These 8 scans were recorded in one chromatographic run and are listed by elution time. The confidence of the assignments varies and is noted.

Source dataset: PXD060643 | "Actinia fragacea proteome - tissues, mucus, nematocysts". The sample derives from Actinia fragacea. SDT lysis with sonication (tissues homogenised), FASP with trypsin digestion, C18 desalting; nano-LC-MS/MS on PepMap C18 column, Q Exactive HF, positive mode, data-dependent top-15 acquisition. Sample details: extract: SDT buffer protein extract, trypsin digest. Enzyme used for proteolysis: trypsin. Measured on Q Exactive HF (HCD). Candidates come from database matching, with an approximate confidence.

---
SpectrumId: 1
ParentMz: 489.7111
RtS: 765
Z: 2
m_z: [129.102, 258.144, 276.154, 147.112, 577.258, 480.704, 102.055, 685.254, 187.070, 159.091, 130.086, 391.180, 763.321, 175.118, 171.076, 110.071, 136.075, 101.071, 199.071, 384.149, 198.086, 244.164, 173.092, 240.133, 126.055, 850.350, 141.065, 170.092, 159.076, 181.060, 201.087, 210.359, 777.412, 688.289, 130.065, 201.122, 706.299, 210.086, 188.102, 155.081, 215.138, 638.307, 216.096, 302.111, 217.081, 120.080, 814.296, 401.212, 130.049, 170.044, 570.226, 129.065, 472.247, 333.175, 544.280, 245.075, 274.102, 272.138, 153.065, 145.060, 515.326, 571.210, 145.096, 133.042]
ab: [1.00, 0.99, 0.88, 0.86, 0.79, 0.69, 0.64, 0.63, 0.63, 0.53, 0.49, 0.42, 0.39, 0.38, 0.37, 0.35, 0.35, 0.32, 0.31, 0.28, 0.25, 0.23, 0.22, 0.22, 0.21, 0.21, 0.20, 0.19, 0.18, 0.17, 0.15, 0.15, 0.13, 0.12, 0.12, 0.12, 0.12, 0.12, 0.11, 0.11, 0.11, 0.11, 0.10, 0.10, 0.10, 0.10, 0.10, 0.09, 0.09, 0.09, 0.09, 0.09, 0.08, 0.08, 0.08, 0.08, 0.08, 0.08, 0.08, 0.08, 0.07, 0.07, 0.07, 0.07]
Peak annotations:
147.112,y1 +K
276.154,y2 +E
391.180,y3 +D
577.258,y4 +W
706.299,y5 +E
763.321,y6 +G
850.350,y7 +S
216.096,b2 +QS
129.102,y1-18
130.086,y1-17
258.144,y2-18
688.289,y5-18
198.086,b2-18
199.071,b2-17
384.149,b4-18
570.226,b5-18
571.210,b5-17
685.254,b6-18
814.296,b7-18
101.071,a1
188.102,a2
480.704,prec-18^2+
145.060,internal SG
159.076,internal GE-28
187.070,internal GE
217.081,internal DE-28
245.075,internal DE
274.102,internal SGE
302.111,internal WD
102.055,imm. E
159.091,imm. W
Candidate sequences:
#1 QSGEWDEK | 99%
Elemental formula: C41H59N11O17
Explained intensity: 70%
Cleavages seen: 7 of 7
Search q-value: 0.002
Source protein: Calcyphosin-like protein (LOC116299150, A0A6P8ICR7)
Observed mass: 977.408 Da

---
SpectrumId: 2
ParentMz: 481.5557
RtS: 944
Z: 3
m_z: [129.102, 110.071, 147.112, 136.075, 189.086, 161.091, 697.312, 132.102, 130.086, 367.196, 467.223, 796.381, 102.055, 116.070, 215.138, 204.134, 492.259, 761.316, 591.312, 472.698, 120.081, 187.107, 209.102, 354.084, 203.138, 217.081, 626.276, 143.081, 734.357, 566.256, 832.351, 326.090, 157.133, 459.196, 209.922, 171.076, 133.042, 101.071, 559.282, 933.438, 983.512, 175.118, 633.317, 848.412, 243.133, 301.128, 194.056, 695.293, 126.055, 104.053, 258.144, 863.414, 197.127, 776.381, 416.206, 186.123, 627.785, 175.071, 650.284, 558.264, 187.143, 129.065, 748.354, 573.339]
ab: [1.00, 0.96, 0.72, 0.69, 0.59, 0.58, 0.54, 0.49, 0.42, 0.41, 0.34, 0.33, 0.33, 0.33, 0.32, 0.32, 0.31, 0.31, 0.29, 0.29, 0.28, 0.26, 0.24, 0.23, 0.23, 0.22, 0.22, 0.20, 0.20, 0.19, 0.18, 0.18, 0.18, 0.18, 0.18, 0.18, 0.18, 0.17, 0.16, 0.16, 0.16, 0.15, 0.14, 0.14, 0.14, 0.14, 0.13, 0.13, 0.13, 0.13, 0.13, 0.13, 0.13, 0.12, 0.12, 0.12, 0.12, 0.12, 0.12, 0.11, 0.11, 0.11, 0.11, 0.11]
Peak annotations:
147.112,y1 +K
204.134,y2 +G
367.196,y3 +Y
626.276,y6 +SGD
697.312,y7 +A
796.381,y8 +V
933.438,y9 +H
467.223,y9^2+
627.785,y12^2+ +SAY
189.086,b2 +TS
129.102,y1-18
130.086,y1-17
186.123,y2-18
187.107,y2-17
171.076,b2-18
161.091,a2
175.071,internal SS
258.144,internal VAS
301.128,internal YH
459.196,internal SAYH
110.071,imm. H
136.075,imm. Y
Candidate sequences:
#1 TSSAYHVASGDYGK | 99%
Elemental formula: C62H91N17O23
Explained intensity: 51%
Cleavages seen: 8 of 13
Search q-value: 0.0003
Source protein: Protocadherin-like protein (LOC116305706, A0A6P8J133)
Observed mass: 1441.645 Da

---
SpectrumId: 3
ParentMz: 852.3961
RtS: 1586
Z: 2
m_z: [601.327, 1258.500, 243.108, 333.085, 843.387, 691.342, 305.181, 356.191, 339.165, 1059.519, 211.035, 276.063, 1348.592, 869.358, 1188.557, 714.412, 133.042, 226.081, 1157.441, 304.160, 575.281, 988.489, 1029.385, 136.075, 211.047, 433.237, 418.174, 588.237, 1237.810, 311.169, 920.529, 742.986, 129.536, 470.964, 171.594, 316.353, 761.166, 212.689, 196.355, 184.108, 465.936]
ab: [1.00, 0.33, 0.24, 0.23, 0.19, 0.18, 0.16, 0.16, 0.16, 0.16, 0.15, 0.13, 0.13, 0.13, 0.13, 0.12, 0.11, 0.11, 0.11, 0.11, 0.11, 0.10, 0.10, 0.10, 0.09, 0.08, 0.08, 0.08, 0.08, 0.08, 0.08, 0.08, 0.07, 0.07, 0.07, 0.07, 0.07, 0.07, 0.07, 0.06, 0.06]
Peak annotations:
305.181,y3 +TGK
433.237,y4 +Q
601.327,y6 +PA
714.412,y7 +I
988.489,y9 +NC(cam)
1059.519,y10 +A
1188.557,y11 +E
1348.592,y12 +C(cam)
243.108,b2 +QN
356.191,b3 +I
226.081,b2-17
339.165,b3-17
843.387,prec-18^2+
133.042,imm. C(cam)
Candidate sequences:
#1 QNIC(cam)EANC(cam)IPAQTGK | 99%
Elemental formula: C68H114N22O25S2
Explained intensity: 50%
Cleavages seen: 9 of 14
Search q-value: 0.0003
Source protein: Mucin-5AC-like (LOC116293413, A0A6P8HLS4)
Observed mass: 1702.778 Da

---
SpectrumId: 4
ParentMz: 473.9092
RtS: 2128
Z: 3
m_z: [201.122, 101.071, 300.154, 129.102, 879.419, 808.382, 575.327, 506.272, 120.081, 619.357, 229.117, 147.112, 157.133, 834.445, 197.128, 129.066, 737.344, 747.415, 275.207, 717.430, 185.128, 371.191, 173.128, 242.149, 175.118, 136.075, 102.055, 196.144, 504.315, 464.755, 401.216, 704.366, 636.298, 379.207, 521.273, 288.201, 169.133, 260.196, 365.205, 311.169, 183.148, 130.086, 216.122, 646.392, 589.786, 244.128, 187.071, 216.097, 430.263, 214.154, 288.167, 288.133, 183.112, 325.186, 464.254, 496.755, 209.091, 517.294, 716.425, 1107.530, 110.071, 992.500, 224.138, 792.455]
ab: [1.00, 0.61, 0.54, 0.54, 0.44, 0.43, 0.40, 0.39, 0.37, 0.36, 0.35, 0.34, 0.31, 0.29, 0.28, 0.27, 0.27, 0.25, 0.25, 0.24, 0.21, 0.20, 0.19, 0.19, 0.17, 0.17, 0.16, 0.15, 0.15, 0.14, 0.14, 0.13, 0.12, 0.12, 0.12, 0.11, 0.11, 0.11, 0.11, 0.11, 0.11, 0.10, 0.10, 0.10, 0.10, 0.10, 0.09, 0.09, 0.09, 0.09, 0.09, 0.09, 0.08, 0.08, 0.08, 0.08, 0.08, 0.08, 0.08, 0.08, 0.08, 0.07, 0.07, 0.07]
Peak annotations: no assignments
Candidate sequences: no peptide assigned
Observed mass: 1418.706 Da

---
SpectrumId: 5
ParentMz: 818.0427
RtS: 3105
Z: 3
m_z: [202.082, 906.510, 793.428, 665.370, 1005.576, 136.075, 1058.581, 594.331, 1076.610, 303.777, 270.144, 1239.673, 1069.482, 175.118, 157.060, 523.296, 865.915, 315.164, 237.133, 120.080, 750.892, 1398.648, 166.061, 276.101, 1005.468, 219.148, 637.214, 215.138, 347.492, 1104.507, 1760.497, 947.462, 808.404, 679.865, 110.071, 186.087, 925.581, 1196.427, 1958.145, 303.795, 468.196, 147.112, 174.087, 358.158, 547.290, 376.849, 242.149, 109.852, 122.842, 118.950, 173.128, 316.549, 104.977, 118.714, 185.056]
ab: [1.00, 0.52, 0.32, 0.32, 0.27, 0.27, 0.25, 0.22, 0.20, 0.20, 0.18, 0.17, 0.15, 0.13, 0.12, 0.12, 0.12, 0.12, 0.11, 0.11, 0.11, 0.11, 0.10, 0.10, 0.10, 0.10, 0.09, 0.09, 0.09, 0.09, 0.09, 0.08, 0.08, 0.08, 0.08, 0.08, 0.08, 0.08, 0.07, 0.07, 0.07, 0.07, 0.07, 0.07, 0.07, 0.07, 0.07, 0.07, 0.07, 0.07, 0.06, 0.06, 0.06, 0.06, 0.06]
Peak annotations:
175.118,y1 +R
523.296,y3 +YK(cam)
594.331,y4 +A
665.370,y5 +A
793.428,y6 +Q
906.510,y7 +L
1005.576,y8 +V
1076.610,y9 +A
1239.673,y10 +Y
750.892,y13^2+ +SSS
808.404,y14^2+ +D
865.915,y15^2+ +D
1069.482,y18^2+ +EDY
202.082,b2 +SN
315.164,b3 +I
185.056,b2-17
1196.427,b11-17
174.087,a2
242.149,internal LQ
358.158,internal IED
136.075,imm. Y
Candidate sequences:
#1 SNIEDYDDSSSYAVLQAAYK(cam)R | 75%
Observed mass: 2451.106 Da

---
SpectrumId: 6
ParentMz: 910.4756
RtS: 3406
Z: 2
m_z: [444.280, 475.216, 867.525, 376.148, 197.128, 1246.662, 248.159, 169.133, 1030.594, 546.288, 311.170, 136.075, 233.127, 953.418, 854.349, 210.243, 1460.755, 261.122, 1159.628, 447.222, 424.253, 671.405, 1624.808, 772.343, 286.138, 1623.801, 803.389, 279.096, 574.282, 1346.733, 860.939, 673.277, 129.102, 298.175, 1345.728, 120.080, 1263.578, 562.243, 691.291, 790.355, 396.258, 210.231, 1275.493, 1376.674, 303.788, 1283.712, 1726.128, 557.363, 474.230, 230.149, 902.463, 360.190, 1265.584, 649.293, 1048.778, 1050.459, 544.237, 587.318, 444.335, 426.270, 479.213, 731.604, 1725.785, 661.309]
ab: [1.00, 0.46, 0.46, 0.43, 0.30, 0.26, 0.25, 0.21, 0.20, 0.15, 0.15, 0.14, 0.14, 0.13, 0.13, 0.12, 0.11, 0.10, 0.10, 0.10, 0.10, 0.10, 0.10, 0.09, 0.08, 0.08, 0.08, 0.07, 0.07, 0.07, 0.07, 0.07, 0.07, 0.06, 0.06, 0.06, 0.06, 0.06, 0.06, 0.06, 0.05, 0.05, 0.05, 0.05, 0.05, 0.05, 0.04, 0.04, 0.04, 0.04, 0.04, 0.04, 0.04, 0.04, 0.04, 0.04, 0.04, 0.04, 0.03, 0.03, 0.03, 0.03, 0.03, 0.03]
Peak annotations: no assignments
Candidate sequences: unassigned
Observed mass: 1818.937 Da

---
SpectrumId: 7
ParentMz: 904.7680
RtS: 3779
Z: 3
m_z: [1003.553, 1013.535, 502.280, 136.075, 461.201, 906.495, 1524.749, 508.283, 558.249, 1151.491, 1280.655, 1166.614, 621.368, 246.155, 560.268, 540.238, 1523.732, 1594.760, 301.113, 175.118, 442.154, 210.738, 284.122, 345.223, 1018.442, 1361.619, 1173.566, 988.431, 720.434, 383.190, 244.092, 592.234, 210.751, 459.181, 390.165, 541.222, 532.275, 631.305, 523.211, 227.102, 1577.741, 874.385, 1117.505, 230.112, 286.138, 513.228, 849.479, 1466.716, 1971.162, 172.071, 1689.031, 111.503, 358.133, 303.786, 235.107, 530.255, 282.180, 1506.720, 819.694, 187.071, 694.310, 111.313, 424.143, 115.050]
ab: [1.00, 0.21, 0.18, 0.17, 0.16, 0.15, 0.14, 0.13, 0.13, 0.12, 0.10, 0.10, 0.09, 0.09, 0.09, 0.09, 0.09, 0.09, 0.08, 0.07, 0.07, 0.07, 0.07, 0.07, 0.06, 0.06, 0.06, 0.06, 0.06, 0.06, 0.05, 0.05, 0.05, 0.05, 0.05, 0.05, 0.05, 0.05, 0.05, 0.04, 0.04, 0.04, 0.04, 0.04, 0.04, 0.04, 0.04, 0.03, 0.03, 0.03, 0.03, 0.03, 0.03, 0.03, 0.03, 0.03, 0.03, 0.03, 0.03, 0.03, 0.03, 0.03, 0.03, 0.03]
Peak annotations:
175.118,y1 +R
246.155,y2 +A
345.223,y3 +V
508.283,y4 +Y
621.368,y5 +L
720.434,y6 +V
849.479,y7 +E
906.495,y8 +G
1003.553,y9 +P
502.280,y9^2+
1166.614,y10 +Y
1280.655,y11 +N
1466.716,y13 +GE
1523.732,y14 +G
1594.760,y15 +A
459.181,b5
558.249,b6 +V
1018.442,b10
1117.505,b11 +V
1506.720,y14-17
1577.741,y15-17
442.154,b5-17
540.238,b6-18
541.222,b6-17
530.255,a6
115.050,internal GG
187.071,internal GE
227.102,internal PE
235.107,internal YA
244.092,internal EN
284.122,internal PGE
286.138,internal GEV
301.113,internal N(deam)GQ
358.133,internal GGEN
383.190,internal PGEV
390.165,internal PEY
461.201,internal PEYA
560.268,internal PEYAV
631.305,internal PEYAVA
136.075,imm. Y
1524.749,y14 isotope
Candidate sequences:
#1 ASN(deam)GQVPEYAVAGGENYPGEVLYVAR as its M+1 isotope | 90%
Elemental formula: C120H179N31O41
Explained intensity: 77%
Cleavages seen: 17 of 25
Source protein: Natterin-4-like (LOC116306141, A0A6P8IY19)
Observed mass: 2711.282 Da (M+1 peak)

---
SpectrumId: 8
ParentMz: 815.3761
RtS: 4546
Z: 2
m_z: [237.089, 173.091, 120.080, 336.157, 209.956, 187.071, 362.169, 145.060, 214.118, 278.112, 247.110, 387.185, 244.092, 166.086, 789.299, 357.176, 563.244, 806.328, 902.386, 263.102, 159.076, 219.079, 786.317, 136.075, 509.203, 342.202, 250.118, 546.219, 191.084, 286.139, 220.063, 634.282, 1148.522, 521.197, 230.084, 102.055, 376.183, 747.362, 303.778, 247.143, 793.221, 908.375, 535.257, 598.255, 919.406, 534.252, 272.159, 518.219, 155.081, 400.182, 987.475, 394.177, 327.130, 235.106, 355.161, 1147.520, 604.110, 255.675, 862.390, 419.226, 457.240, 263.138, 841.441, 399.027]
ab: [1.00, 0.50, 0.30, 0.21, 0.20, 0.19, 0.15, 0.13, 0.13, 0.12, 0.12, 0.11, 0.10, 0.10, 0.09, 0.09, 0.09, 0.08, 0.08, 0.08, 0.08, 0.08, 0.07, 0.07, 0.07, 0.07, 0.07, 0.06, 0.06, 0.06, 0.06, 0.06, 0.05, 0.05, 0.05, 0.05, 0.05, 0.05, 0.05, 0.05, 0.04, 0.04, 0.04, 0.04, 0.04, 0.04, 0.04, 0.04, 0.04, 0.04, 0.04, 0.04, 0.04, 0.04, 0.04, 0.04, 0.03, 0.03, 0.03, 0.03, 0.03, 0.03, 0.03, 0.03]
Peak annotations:
237.089,y2 +M(ox)A
336.157,y3 +V
598.255,y5 +DF
187.071,b2 +GE
286.139,b3 +V
400.182,b4 +N
563.244,b5 +Y
806.328,b7 +NE
919.406,b8 +L
1147.520,b10 +ID
173.091,y2-64
219.079,y2-18
272.159,y3-64
419.226,y4-64
534.252,y5-64
546.219,b5-17
789.299,b7-17
902.386,b8-17
159.076,a2
214.118,internal VN
235.106,internal DF-28
244.092,internal NE
247.110,internal VM(ox)
247.143,internal FV
250.118,internal NY-28
263.102,internal DF
278.112,internal NY
342.202,internal LID
357.176,internal NEL
362.169,internal DFV
376.183,internal IDF
394.177,internal FVM(ox)
509.203,internal DFVM(ox)
521.197,internal NYNE
102.055,imm. E
120.080,imm. F
136.075,imm. Y
Candidate sequences:
#1 GEVNYNELIDFVM(ox)A | 99%
Elemental formula: C72H108N16O25S
Explained intensity: 74%
Cleavages seen: 10 of 13
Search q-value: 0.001
Source protein: Myosin-2 essential light chain-like (LOC116306524, A0A6P8J4P7)
Observed mass: 1628.738 Da